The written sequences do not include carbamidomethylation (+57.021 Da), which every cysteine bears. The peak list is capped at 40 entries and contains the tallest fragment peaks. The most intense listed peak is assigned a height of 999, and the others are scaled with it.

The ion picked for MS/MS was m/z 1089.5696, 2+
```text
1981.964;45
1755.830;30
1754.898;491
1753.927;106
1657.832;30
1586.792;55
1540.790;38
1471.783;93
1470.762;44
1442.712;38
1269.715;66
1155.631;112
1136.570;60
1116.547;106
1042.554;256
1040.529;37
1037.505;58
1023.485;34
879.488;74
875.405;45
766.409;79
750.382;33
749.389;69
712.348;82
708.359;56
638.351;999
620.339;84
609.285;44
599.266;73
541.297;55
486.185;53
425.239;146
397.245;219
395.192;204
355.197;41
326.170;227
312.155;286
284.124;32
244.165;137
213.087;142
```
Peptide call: VPDLPADSDLIYLQPPAEPK
Confidence: 99%
Modified residues: none
Formula: C100H156N22O32
Matched intensity: 73%
Cleavages seen: 10 of 19
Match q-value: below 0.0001
Organism: Sordaria macrospora
Ion assignments: {"int PD": 213.087, "y2": 244.165, "int PAD": 284.124, "b3": 312.155, "int PDL": 326.170, "y3-18": 355.197, "int PPAE": 395.192, "a4": 397.245, "b4": 425.239, "int PADSD": 486.185, "y5": 541.297, "int PADSDL": 599.266, "int PDLPAD": 609.285, "y6-18": 620.339, "y6": 638.351, "b7": 708.359, "y7-17": 749.389, "y7": 766.409, "y8": 879.488, "b10": 1023.485, "y9": 1042.554, "b11": 1136.570, "y10": 1155.631, "y13": 1470.762, "b14": 1540.790}

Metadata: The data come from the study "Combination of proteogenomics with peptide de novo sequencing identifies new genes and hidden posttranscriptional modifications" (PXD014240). The sample was prepared from Sordaria macrospora. Conditions of this sample: strain: R19027 (wild type); genotype: wild type; genome: PRJNA391581; material: mycelium; time: 7 days; medium: BMM liquid medium; method: trypsin digestion, pH 8. For digestion, trypsin was used.